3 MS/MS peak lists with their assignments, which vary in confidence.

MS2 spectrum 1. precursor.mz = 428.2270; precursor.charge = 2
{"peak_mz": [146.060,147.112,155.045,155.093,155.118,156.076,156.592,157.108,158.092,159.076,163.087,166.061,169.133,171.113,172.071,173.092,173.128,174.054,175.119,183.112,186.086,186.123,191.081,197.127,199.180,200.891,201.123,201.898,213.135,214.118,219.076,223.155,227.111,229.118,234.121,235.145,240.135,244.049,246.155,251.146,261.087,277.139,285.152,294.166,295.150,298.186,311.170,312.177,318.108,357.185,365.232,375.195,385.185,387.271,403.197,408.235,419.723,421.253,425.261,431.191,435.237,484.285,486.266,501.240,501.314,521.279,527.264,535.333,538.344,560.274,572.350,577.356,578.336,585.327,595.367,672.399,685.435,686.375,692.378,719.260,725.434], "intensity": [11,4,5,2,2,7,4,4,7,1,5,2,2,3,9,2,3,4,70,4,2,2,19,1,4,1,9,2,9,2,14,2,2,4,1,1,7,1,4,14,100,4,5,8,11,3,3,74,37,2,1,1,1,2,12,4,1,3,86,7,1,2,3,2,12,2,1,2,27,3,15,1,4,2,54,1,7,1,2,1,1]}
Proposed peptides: unassigned
Neutral mass: 854.439 Da

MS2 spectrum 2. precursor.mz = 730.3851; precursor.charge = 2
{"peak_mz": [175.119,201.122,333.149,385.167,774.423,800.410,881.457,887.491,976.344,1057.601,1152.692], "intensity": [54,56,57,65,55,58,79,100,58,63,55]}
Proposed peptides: {"[Acetyl]-M[Oxidation]AAAAVARLWWR": "35%", "other": "65%"}
Neutral mass: 1458.756 Da
Assignments:
y1: 175.119
b8: 800.410
y6: 887.491
y8: 1057.601

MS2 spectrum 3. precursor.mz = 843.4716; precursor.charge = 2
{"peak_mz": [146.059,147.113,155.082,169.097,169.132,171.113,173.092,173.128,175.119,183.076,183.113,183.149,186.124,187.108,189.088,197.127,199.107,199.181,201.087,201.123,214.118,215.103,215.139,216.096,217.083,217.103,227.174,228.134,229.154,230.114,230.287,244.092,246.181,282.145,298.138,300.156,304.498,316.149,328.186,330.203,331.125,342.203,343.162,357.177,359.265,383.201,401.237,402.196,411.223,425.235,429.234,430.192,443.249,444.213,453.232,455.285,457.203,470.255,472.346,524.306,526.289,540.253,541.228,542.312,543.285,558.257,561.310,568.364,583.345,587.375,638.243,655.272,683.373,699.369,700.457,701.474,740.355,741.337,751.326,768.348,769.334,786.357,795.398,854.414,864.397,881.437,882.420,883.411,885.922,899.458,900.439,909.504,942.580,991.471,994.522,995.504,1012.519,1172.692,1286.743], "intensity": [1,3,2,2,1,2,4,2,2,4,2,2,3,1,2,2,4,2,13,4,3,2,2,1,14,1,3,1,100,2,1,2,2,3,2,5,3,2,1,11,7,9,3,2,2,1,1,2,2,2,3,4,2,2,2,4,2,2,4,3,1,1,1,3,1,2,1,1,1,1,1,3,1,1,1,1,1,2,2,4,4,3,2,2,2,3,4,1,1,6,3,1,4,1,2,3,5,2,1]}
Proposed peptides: not identified
Neutral mass: 1684.929 Da

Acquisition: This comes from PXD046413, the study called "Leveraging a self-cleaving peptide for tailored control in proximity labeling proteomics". Sample species: Homo sapiens. Digestion was done with trypsin. The spectra were recorded on Q Exactive HF. Note that fragments of known charge are reported as if singly charged.